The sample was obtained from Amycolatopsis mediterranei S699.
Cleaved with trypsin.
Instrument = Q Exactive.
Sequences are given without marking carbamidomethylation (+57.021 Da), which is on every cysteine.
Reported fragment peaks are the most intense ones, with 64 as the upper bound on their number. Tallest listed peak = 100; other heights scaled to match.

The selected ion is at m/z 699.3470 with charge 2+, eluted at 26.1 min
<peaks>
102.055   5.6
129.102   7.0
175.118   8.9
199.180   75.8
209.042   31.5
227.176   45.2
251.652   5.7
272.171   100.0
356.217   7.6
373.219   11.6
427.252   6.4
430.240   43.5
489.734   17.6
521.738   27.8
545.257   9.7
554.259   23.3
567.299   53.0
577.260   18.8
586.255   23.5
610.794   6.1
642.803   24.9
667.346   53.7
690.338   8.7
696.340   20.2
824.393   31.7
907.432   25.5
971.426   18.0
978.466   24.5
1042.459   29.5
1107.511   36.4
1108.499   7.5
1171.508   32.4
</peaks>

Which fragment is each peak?
102.06	Imm-E
175.12	y1
199.18	a2
227.18	b2
272.17	y2
356.22	b3
373.22	y3
427.25	b4
430.24	y4
521.74	y9^2
554.26	y10-CH4SO^2
567.30	y5
577.26	y10-H2O^2
586.26	y10^2
642.80	y11^2
667.35	parent-CH4SO^2
690.34	parent-H2O^2
696.34	y6
824.39	y7
907.43	y8-CH4SO
971.43	y8
978.47	y9-CH4SO
1042.46	y9
1107.51	y10-CH4SO
1108.50	b10-H2O
1171.51	y10

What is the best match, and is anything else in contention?
LLEAM[+15.9949]QEHGTPR - 0.99

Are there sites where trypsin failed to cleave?
Missed cleavages: none.